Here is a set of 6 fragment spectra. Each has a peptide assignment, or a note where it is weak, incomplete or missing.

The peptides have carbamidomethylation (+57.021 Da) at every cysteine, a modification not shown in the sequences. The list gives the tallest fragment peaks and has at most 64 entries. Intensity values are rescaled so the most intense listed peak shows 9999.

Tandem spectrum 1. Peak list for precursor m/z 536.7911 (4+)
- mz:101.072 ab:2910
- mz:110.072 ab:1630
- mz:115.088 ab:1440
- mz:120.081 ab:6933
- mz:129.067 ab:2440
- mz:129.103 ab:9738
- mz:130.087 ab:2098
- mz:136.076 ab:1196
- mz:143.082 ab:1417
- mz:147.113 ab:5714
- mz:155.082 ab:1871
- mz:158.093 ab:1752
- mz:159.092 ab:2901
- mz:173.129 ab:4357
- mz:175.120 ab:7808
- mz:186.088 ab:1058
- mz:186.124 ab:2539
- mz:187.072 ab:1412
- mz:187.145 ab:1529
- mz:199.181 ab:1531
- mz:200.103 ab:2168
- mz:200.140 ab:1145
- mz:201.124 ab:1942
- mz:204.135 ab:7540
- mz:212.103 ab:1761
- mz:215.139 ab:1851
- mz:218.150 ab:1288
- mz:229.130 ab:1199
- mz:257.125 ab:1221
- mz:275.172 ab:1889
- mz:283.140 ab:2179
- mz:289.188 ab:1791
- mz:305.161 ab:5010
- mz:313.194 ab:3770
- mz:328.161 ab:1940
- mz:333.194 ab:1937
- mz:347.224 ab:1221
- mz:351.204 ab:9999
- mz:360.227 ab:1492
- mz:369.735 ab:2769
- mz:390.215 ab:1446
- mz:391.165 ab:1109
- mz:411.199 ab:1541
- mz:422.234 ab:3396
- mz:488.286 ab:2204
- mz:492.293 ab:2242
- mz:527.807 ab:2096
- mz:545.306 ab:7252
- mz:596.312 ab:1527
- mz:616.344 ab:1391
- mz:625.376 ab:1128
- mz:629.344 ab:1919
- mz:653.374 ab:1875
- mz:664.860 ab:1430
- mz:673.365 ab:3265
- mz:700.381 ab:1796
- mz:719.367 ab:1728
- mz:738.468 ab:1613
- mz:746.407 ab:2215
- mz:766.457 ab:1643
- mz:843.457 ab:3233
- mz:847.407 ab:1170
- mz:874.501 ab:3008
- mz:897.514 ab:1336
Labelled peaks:
ion	m/z
y_1	147.113
y_2	218.150
y_3	289.188
y_4	360.227
y_6	488.286
y_7	545.306
y_8	616.344
y_9	673.365
b_14^2+	629.344
b_15^2+	664.860
b_16^2+	700.381
y_1-H2O	129.103
y_1-NH3	130.087
y_2-H2O	200.140
y_2-NH3	201.124
int GGA	186.088
int AGA	200.103
int PGG	212.103
int GAGA	257.125
int PGGA	283.140
int PGGAGA	411.199
immonium F	120.081
Candidate peptides:
#1 KLGFGMVGKPGGAGAAAGAGGAAAAK picked at isotope +1, 0.90

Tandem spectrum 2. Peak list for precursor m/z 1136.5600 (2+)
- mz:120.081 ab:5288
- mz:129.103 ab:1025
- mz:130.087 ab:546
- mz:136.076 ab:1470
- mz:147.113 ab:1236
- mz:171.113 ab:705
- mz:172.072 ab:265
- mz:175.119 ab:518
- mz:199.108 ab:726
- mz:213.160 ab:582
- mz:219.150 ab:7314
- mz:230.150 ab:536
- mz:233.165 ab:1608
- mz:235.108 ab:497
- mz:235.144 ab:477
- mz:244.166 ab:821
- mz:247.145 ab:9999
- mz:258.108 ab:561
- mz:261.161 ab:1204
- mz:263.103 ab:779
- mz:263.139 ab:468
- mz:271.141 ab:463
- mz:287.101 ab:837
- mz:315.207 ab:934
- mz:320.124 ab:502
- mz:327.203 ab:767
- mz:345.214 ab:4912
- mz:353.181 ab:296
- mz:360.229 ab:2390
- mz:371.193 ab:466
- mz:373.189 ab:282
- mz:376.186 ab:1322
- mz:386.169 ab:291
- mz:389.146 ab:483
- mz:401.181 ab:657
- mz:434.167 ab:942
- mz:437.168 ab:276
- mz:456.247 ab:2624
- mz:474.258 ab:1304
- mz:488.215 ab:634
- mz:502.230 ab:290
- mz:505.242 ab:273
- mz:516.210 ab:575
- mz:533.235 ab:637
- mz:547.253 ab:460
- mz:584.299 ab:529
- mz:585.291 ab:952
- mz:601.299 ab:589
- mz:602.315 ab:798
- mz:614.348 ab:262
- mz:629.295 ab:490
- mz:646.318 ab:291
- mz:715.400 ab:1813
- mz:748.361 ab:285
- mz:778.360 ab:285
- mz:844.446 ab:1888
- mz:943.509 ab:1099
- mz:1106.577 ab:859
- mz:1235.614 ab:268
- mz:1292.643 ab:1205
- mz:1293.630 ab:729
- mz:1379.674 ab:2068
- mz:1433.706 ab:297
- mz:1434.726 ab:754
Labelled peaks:
ion	m/z
y_1	147.113
y_3	345.214
y_4	474.258
y_5	602.315
y_6	715.400
y_7	844.446
y_8	943.509
y_9	1106.577
y_10	1235.614
y_11	1292.643
y_12	1379.674
b_2	247.145
b_3	360.229
y_1-H2O	129.103
y_1-NH3	130.087
y_2-H2O	230.150
y_3-H2O	327.203
y_4-H2O	456.247
y_5-H2O	584.299
y_5-NH3	585.291
a_2	219.150
int PT-CO	171.113
int GN	172.072
int PT	199.108
int VL	213.160
int LF-CO	233.165
int FD-CO	235.108
int YV-CO	235.144
int QE	258.108
int LF	261.161
int FD	263.103
int YV	263.139
int GNV	271.141
int DGN	287.101
int FDG	320.124
int ELQ-H2O	353.181
int ELQ	371.193
int LFD	376.186
int DGNV	386.169
int FDGN	434.167
int SGEY	437.168
immonium F	120.081
immonium Y	136.076
Candidate peptides:
#1 FVLFDGNVSGEYVELQEPTK picked at isotope +1, 0.80
#2 FVLFDGN(+0.98)VSGEYVELQEPTK, 0.20

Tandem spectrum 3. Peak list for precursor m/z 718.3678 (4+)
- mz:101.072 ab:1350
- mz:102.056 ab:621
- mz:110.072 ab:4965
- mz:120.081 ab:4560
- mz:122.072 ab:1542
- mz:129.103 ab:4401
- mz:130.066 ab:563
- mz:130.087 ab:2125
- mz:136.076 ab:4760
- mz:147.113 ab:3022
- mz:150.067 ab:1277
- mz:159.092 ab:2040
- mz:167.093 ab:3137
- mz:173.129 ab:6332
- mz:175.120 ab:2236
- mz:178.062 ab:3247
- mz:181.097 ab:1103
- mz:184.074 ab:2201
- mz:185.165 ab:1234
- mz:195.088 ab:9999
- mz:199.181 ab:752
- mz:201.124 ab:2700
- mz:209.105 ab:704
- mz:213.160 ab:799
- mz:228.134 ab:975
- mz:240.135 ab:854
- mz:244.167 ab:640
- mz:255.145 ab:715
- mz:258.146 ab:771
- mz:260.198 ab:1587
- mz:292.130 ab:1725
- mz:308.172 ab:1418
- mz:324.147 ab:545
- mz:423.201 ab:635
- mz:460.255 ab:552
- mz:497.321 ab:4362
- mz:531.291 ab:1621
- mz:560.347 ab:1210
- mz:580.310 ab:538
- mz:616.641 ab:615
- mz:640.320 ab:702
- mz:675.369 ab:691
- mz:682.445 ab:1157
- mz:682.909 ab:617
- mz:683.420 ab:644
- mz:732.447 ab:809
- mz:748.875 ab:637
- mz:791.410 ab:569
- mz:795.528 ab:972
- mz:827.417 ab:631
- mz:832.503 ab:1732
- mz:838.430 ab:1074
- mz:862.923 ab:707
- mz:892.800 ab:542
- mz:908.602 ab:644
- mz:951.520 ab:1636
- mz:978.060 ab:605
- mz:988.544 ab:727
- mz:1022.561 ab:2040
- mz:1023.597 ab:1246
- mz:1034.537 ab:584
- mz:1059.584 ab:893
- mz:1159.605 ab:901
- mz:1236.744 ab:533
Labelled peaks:
ion	m/z
y_1	147.113
y_2	260.198
y_6	560.347
y_7	675.369
y_8	838.430
y_9	951.520
y_10	1022.561
y_11	1159.605
y_11^2+	580.310
b_2	195.088
b_3	308.172
b_4	423.201
b_16^3+	616.641
b_17^3+	640.320
y_1-H2O	129.103
y_1-NH3	130.087
a_2	167.093
int VI-CO	185.165
int HA	209.105
int VI	213.160
int NI	228.134
int WH	324.147
immonium H	110.072
immonium F	120.081
immonium Y	136.076
immonium W	159.092
Candidate peptides:
#1 GHLDGFRVDKDGNIWHALYDGGSVIK picked at isotope +1, 0.85

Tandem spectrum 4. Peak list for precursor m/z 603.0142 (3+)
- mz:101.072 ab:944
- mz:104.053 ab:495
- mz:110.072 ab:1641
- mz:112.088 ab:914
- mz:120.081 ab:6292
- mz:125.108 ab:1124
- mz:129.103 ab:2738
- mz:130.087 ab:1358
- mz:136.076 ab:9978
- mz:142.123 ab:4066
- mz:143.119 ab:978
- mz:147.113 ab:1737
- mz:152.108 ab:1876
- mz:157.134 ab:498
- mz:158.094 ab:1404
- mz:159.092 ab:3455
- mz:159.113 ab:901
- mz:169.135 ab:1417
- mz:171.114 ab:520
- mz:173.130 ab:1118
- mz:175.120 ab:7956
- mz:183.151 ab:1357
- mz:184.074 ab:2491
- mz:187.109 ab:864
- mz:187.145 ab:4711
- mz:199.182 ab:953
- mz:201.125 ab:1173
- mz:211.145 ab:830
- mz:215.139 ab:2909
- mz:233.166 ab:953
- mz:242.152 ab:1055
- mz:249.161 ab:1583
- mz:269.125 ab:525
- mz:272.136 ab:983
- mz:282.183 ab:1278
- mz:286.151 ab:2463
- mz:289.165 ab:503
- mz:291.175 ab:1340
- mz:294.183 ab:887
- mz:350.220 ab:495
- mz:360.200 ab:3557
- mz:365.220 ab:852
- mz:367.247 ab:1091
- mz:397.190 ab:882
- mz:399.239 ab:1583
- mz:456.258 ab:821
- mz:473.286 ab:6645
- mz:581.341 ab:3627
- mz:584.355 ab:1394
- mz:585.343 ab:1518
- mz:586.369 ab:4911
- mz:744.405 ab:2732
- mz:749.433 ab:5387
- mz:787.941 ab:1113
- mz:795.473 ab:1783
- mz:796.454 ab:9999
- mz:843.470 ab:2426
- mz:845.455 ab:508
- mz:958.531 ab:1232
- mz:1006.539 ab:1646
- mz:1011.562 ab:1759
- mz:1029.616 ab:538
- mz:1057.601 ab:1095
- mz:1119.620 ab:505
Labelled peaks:
ion	m/z
y_1	175.120
y_2	289.165
y_3	360.200
y_4	473.286
y_5	586.369
y_6	749.433
y_8	1011.562
y_13^2+	796.454
b_2	215.139
b_7	795.473
b_8	958.531
b_9	1057.601
y_1-NH3	158.094
y_2-NH3	272.136
y_4-NH3	456.258
y_13-NH3^2+	787.941
b_3-H2O	294.183
b_5-H2O^2+	282.183
a_2	187.145
a_9	1029.616
int PL-CO	183.151
int PL	211.145
int PLR	367.247
int PLRVD	581.341
int PLRVDY	744.405
immonium R-NH3	112.088
immonium Y	136.076
Candidate peptides:
#1 LTPLRVDYVYLLANR picked at isotope +1, 0.99

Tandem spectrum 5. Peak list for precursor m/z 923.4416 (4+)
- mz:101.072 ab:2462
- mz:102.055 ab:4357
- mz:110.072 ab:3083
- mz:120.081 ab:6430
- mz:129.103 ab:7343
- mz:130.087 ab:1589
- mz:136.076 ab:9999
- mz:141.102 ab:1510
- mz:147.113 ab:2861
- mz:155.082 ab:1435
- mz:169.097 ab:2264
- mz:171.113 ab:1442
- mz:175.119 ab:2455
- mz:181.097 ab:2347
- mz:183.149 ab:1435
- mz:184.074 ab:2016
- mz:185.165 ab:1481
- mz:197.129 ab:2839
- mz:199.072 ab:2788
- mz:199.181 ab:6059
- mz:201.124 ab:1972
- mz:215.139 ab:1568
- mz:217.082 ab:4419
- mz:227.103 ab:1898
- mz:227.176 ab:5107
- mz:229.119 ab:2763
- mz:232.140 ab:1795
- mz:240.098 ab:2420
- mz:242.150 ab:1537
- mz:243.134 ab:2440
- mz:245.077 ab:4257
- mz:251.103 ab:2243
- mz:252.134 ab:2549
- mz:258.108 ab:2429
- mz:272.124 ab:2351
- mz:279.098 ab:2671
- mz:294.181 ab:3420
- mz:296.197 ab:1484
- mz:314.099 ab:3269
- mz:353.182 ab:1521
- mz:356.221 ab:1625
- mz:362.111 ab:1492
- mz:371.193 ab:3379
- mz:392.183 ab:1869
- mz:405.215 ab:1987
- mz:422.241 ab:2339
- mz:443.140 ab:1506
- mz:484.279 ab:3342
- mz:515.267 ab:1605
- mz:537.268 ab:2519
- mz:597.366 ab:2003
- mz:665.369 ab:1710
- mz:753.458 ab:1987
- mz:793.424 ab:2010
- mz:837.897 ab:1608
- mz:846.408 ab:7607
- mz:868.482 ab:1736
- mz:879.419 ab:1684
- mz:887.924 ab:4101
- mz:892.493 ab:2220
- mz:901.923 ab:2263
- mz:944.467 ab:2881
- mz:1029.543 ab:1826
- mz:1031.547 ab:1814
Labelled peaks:
ion	m/z
y_1	147.113
y_2	294.181
y_3	422.241
y_4	537.268
y_5	665.369
y_6	793.424
y_7	892.493
y_8	1029.543
y_14^2+	846.408
b_2	227.176
b_3	356.221
b_4	484.279
b_5	597.366
b_7	753.458
b_8	868.482
b_9	1031.547
y_1-H2O	129.103
y_1-NH3	130.087
y_3-NH3	405.215
y_14-NH3^2+	837.897
y_15-H3PO4^2+	887.924
y_16-H3PO4^2+	944.467
a_2	199.181
int PA-CO	141.102
int PA	169.097
int LG	171.113
int ES-H2O	199.072
int ID-CO	201.124
int LE-CO	215.139
int ES	217.082
int ID	229.119
int EQ-H2O	240.098
int QL	242.150
int LE	243.134
int DE	245.077
int DY-CO	251.103
int EQ	258.108
int GVD	272.124
int DY	279.098
int LEQ-H2O	353.182
int LEQ	371.193
int DYI	392.183
immonium Q	101.072
immonium E	102.055
immonium H	110.072
immonium F	120.081
immonium Y	136.076
Candidate peptides:
#1 ILEQLGVDYIDESEVLT(+79.97)PADDTYHVQKDQFK picked at isotope +2, 0.99

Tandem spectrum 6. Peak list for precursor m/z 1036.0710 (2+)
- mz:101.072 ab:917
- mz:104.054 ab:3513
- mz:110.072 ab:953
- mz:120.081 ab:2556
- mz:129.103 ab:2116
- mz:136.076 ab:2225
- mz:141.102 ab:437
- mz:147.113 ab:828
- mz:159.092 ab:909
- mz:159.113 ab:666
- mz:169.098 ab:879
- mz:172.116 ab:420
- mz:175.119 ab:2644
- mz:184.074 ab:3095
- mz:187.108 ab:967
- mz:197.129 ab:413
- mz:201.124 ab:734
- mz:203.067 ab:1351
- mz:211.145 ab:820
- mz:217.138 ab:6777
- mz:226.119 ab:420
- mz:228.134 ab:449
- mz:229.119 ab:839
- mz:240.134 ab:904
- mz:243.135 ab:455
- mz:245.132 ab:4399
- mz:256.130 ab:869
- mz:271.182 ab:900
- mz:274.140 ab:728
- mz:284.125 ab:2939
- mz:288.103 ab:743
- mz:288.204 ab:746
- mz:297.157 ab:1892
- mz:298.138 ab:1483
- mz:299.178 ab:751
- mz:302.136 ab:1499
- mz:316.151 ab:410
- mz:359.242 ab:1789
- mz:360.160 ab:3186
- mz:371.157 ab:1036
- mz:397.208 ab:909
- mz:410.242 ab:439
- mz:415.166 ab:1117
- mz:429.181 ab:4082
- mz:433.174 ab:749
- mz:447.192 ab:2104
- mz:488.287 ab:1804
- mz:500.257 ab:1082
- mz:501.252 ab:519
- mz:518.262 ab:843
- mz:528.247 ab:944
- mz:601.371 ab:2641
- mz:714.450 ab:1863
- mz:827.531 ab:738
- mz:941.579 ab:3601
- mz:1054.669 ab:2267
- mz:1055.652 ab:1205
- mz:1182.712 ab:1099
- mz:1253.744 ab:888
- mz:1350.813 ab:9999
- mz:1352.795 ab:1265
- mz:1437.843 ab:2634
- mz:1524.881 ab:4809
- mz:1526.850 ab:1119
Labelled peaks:
ion	m/z
y_1	175.119
y_2	288.204
y_3	359.242
y_4	488.287
y_5	601.371
y_6	714.450
y_7	827.531
y_8	941.579
y_9	1054.669
y_10	1182.712
y_11	1253.744
y_12	1350.813
y_13	1437.843
y_14	1524.881
b_2	245.132
b_3	360.160
b_4	447.192
b_4-H2O	429.181
b_5-H2O	528.247
a_2	217.138
int PA-CO	141.102
int SV-CO	159.113
int PA	169.098
int SV	187.108
int ID-CO	201.124
int DS	203.067
int IN	228.134
int ID	229.119
int IE	243.135
int SPA	256.130
int SVS	274.140
int DSV-H2O	284.125
int PAQ	297.157
int IDS-H2O	298.138
int DSV	302.136
int IDS	316.151
int PAQI	410.242
immonium Q	101.072
immonium M	104.054
Candidate peptides:
#1 MIDSVSSPAQINLIIEALR picked at isotope +1, 0.99

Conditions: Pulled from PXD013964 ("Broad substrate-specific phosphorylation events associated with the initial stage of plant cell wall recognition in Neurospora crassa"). organism=Neurospora crassa. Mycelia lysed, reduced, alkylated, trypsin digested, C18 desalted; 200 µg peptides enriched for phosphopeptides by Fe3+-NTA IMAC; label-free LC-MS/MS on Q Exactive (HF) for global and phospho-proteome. Protein cleavage by trypsin.